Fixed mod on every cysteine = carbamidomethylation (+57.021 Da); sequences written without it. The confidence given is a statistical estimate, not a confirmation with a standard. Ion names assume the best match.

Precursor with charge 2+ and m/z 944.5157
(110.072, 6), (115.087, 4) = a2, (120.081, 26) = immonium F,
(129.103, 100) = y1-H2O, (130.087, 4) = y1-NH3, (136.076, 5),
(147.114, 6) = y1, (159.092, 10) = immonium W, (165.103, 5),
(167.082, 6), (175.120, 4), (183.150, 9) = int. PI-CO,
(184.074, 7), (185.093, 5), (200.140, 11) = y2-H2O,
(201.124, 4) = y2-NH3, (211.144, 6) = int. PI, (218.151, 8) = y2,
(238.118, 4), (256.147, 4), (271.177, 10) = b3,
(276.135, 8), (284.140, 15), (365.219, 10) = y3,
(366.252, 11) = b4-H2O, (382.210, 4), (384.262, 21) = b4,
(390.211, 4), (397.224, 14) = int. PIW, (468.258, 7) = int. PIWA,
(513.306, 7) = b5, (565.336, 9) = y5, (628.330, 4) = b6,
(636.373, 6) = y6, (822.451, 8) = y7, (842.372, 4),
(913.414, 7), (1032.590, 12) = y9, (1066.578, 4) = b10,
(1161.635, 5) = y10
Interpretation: AAKIEDVEPIWASLFAK
How sure: almost certain
Precursor error: +1.4 ppm
Cleavages seen: 12 of 16
From protein: Large ribosomal subunit protein P1 (NCU08960, Q7S796)
Species: Neurospora crassa
Order taken from the database: A1-K3, P9-I10, S13-L14

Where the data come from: This sample is of Neurospora crassa origin. Conditions of this sample: strain: FGSC 2489; genotype: wild type; medium: Vogel's salts, pre-grown on 2% sucrose; treatment: cellobiose; dose: 0.5%; time: 2 minute. The proteins had been digested by trypsin. The peptides were measured on Q Exactive.